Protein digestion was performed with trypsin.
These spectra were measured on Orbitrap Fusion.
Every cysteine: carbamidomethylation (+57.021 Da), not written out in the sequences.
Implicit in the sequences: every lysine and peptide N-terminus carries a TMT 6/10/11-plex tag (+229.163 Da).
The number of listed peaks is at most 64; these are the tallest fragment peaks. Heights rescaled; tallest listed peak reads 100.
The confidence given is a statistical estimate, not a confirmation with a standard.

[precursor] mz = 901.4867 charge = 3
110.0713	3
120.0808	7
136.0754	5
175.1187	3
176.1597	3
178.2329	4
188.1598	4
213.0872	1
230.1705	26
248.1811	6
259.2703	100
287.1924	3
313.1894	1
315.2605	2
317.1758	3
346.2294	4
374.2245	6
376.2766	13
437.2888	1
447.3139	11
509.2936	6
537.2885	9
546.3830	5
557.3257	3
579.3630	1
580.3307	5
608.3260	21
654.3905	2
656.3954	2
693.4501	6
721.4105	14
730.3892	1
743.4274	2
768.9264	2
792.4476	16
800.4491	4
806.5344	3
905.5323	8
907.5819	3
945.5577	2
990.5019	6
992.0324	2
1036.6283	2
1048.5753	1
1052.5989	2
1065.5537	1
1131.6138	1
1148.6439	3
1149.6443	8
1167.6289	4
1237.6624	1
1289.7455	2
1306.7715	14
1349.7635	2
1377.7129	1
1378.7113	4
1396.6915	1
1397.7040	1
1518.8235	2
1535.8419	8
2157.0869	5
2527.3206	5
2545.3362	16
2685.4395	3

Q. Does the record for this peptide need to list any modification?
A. No, none to report.

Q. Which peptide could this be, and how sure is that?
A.
1) GSYAIALFDNDNRETIFVAK, probability 0.99

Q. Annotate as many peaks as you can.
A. 120.0808 immonium F | 136.0754 immonium Y | 230.1705 intact tag | 287.1924 b1 | 346.2294 a2 | 374.2245 b2 | 376.2766 y1 | 447.3139 y2 | 509.2936 a3 | 537.2885 b3 | 546.3830 y3 | 580.3307 a4 | 608.3260 b4 | 693.4501 y4 | 721.4105 b5 | 792.4476 b6 | 806.5344 y5 | 905.5323 b7 | 907.5819 y6 | 1036.6283 y7 | 1052.5989 b8 | 1167.6289 b9 | 1289.7455 y9-NH3 | 1306.7715 y9 | 1396.6915 b11 | 1397.7040 b11 13C | 1518.8235 y11-NH3 | 1535.8419 y11 | 2157.0869 b17

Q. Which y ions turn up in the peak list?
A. y1, y2, y3, y4, y5, y6, y7, y9 and y11.

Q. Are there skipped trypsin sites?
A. 1, located after R13.

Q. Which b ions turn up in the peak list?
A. b1, b2, b3, b4, b5, b6, b7, b8, b9, b11 and b17.

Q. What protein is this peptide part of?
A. Glutamine--fructose-6-phosphate aminotransferase [isomerizing] (glmS, P0CI73), residues 154 to 173.